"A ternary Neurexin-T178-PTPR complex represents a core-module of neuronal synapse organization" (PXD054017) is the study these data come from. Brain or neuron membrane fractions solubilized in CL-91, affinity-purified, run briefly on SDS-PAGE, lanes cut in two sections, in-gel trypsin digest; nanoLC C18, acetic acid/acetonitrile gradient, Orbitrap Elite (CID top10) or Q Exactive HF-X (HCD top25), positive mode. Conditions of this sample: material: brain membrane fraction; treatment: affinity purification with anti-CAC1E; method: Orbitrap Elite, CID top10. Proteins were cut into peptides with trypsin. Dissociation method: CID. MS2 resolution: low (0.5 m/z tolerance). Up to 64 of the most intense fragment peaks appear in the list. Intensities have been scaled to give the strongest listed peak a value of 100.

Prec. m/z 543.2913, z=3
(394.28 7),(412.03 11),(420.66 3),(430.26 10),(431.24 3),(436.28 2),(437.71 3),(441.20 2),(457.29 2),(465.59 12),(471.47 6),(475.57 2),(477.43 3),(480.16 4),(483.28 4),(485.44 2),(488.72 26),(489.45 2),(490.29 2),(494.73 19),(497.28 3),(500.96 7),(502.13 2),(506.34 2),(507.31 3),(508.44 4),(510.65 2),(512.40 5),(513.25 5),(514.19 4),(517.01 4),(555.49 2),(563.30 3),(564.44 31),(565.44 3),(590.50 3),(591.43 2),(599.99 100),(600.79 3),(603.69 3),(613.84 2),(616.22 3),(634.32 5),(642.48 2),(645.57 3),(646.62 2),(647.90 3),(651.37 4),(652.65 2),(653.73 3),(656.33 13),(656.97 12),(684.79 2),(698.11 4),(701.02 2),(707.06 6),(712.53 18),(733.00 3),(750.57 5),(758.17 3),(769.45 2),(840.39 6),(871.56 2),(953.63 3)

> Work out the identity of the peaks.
{"b5": 430.26, "b5 isotope": 431.24, "b6-18": 483.28, "y14-18^3+": 494.73, "y10^2+": 564.44, "y11^2+": 599.99, "y12^2+": 656.33, "b10": 840.39}

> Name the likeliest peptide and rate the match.
GASTLAAPNGHYILSR
How sure: firm, 99%
Other candidates: none found

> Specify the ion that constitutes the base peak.
Assignment for m/z 599.99: y11^2+, i.e. the last 11 residues (AAPNGHYILSR), charge 2+.

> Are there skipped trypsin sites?
No.